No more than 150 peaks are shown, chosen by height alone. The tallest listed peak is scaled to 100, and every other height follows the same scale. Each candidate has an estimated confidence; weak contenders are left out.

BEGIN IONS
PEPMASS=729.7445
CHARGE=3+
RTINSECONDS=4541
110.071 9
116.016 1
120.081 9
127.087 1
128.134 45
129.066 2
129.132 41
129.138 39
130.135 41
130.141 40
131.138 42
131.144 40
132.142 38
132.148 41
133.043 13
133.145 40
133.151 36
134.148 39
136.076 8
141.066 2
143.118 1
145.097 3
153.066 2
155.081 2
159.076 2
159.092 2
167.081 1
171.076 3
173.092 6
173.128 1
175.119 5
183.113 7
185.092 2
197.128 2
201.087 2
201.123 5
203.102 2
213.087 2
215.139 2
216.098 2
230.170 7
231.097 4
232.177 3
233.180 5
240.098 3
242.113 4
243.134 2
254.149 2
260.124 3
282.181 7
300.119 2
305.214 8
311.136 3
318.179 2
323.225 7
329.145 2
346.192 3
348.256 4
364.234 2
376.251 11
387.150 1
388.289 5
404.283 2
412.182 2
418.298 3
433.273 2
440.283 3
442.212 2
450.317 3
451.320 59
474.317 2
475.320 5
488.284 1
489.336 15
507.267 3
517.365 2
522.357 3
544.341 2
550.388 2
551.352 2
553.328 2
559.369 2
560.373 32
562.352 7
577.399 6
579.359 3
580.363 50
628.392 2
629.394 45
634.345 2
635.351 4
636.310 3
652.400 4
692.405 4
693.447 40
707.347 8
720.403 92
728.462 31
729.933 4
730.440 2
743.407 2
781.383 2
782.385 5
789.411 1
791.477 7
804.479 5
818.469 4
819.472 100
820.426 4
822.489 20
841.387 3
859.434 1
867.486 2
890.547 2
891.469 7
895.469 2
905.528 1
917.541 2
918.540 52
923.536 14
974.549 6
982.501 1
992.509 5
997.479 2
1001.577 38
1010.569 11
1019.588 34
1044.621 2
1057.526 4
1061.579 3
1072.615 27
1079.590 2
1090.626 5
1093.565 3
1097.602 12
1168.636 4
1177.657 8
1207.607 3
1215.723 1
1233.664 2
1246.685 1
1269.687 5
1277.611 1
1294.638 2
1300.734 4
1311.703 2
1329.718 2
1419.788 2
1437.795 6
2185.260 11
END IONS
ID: [+304.2071]-AIAC[+57.0215]VVTASSTELEK[+304.2071]
P(correct): 99%
Calculated monoisotopic mass: 2186.2114 Da
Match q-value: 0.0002
Protein: Ecm29 proteasome adaptor and scaffold (Ecpas, A0A8I6A123)
Protein positions: 1630-1644
Species: Rattus norvegicus
Observed mass: 2186.212 Da
Residues whose order the peaks leave open: none
Matched peaks:
| m/z | ion |
|---|---|
| 128.134 | tag reporter |
| 129.132 | tag reporter |
| 129.138 | tag reporter |
| 130.135 | tag reporter |
| 130.141 | tag reporter |
| 131.138 | tag reporter |
| 131.144 | tag reporter |
| 132.142 | tag reporter |
| 132.148 | tag reporter |
| 133.043 | imm(C(cam)) |
| 133.145 | tag reporter |
| 133.151 | tag reporter |
| 134.148 | tag reporter |
| 141.066 | internal-AS-H2O |
| 145.097 | internal-TA-CO |
| 155.081 | internal-TA-H2O |
| 159.076 | internal-AS |
| 173.092 | internal-TA |
| 173.128 | internal-VT-CO |
| 183.113 | internal-VT-H2O |
| 201.123 | internal-VT |
| 203.102 | internal-TE-CO |
| 213.087 | internal-TE-H2O |
| 215.139 | internal-EL-CO |
| 231.097 | internal-TE |
| 242.113 | internal-TAS-H2O |
| 243.134 | internal-EL |
| 260.124 | internal-TAS |
| 305.214 | tag ion |
| 348.256 | a1 |
| 376.251 | b1 |
| 451.320 | y1 |
| 489.336 | b2 |
| 560.373 | b3 |
| 562.352 | y2-H2O |
| 580.363 | y2 |
| 635.351 | y9++ |
| 692.405 | a4 |
| 693.447 | y3 |
| 720.403 | b4 |
| 791.477 | a5 |
| 804.479 | y4-H2O |
| 819.472 | b5 |
| 822.489 | y4 |
| 890.547 | a6 |
| 905.528 | y5-H2O |
| 918.540 | b6 |
| 923.536 | y5 |
| 1001.577 | b7-H2O |
| 1010.569 | y6 |
| 1019.588 | b7 |
| 1072.615 | b8-H2O |
| 1079.590 | y7-H2O |
| 1090.626 | b8 |
| 1097.602 | y7 |
| 1168.636 | y8 |
| 1177.657 | b9 |
| 1246.685 | b10-H2O |
| 1269.687 | y9 |

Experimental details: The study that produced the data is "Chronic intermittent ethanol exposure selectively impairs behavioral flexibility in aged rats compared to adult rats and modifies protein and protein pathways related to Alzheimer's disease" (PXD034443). The material is from Rattus norvegicus. Recorded for this sample: material: hippocampus; time: aged (70 weeks old at start); tmt mix: ethanol gavage and water gavage rats; fraction: 17. Proteins were cut into peptides with trypsin. Instrument of acquisition: Q Exactive HF.